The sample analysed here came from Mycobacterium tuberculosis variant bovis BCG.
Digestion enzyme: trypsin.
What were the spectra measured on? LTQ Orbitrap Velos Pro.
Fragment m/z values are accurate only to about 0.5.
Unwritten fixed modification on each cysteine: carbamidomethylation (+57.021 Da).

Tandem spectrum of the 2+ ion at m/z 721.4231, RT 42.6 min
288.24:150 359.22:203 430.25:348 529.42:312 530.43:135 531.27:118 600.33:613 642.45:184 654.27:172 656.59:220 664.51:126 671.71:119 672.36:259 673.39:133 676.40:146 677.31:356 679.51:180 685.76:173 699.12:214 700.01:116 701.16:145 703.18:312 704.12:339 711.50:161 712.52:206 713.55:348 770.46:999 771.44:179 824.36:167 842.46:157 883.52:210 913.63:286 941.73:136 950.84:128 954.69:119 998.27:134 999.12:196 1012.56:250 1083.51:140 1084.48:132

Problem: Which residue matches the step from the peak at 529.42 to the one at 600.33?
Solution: The residue mass of alanine (A) is 71.04, which matches the gap of 70.91.

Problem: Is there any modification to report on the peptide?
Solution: No modifications to list.

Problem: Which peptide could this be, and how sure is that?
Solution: ASLTDALGIAVAALR 0.99

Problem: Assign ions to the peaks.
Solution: 770.46: y8+, 600.33: y6+, 430.25: y4+, 713.55: y7+, 529.42: y5+, 913.63: b10+, 672.36: b7+, 1012.56: b11+, 883.52: y9+, 712.52: p-H2O++, 359.22: y3+, 642.45: y13++, 771.44: y8+ isotope, 654.27: b7-H2O+, 824.36: b9-H2O+, 842.46: b9+, 288.24: y2+, 1083.51: b12+, 530.43: y5+ isotope, 673.39: b7+ isotope, 954.69: y10+

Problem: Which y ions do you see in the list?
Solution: y2, y3, y4, y5, y6, y7, y8, y9, y10 and y13.

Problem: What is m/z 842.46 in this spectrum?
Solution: m/z 842.46 is due to b9+, that is, the first 9 residues (ASLTDALGI), charge 1+.

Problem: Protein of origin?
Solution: Proteasome subunit alpha (prcA_1, A0A5R1Z469), residues 175 to 189.

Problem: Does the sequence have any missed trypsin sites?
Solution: Missed cleavages: none.